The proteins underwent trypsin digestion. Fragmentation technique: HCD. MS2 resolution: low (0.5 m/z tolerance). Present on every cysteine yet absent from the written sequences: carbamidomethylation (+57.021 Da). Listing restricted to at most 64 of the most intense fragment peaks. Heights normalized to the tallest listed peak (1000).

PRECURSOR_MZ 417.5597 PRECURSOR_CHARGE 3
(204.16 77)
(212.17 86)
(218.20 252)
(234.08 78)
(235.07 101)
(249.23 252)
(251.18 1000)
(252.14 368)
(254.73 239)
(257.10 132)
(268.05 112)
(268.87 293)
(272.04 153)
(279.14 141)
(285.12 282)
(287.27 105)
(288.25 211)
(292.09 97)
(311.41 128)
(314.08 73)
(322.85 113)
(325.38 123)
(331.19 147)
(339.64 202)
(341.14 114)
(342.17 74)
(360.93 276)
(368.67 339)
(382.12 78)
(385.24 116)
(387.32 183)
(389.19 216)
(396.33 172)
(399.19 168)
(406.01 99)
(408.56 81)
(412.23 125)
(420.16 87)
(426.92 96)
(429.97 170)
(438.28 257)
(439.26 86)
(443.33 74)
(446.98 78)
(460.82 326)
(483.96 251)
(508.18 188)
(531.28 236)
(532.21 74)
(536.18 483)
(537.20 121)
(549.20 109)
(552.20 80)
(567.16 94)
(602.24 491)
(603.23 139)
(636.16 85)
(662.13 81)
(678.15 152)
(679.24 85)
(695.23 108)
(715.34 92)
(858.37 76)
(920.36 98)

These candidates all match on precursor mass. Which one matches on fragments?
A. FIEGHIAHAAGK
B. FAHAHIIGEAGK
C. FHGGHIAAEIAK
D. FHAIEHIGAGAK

Choice C, FHGGHIAAEIAK. Matches among the b and y ions: 3 for A, 6 for B, 18 for C and 6 for D.

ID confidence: firm, 99%
Peak labels:
218.20	y2
257.10	a2
285.12	b2
325.38	b6++
331.19	y3
342.17	b3
360.93	b7++
368.67	y11+++
382.12	b4-NH3
387.32	b8-H2O++
396.33	b8++
399.19	b4
426.92	y8++
443.33	y4-NH3
460.82	b9++
483.96	y10++
508.18	a5 or b10-H2O++
531.28	y5
532.21	y5 iso1
536.18	b5
537.20	b5 iso1
552.20	y11++
602.24	y6
603.23	y6 iso1
715.34	y7
920.36	b9